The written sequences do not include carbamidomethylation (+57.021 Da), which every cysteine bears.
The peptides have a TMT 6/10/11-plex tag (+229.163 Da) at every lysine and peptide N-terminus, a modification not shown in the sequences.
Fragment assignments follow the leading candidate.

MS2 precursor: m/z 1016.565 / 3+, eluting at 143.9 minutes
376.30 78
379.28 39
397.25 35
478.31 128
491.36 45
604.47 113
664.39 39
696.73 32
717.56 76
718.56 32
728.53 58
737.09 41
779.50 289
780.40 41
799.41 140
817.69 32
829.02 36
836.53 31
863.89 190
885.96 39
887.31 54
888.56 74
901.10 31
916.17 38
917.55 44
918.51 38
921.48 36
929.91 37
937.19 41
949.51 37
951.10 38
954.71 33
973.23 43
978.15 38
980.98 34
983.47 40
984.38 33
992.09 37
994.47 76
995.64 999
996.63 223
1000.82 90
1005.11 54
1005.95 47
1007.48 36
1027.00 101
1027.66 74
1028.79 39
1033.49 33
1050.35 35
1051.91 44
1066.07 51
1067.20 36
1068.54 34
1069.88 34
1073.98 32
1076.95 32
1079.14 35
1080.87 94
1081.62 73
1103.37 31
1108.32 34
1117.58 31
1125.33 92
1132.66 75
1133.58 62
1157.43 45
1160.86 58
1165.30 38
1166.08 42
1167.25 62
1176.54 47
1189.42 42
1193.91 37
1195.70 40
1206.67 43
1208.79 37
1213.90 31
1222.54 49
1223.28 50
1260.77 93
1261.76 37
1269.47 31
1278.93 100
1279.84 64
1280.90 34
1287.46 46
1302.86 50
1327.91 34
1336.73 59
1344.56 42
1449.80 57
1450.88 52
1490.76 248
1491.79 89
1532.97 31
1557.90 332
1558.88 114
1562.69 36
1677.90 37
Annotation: y1 +K at 376.30; y2 +D at 491.36; y3 +L at 604.47; y4 +L at 717.56; y8 at 1132.66; y9 +Q at 1260.77; y12 +PSL at 1557.90; y12 2+ at 779.50; y17 2+ at 1027.00; y19 2+ +PV at 1125.33; y20 2+ +A at 1160.86; b4 at 728.53; b5 +A at 799.41; b7 +PV at 995.64; b12 at 1490.76; b18 2+ at 1080.87; b22 2+ at 1278.93; y14-H2O 2+ or y14-NH3 2+ at 863.89; y4 M+1 at 718.56; b7 M+1 at 996.63; y8 M+1 at 1133.58; y9 M+1 at 1261.76; b12 M+1 at 1491.79; y12 M+1 at 1558.88
Proposed peptide: EQLQAPVPPDSVPSLQNMGLLLDK
Probability correct: 99%
PTMs: only the fixed ones
Chemical formula: C130[13C]8H229N31[15N]2O41S
Cleavages seen: 11 of 23
Observed mass: 3046.673 Da
Residues the ladder does not order: E1-Q4, P6-V7, P8-V12, P13-L15, N17-M18, G19-L20

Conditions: The sample was prepared from Homo sapiens. The digestion used trypsin. Instrument: Orbitrap Fusion Lumos; fragmentation: CID. Low-resolution MS/MS; allow 0.5 m/z on fragment masses.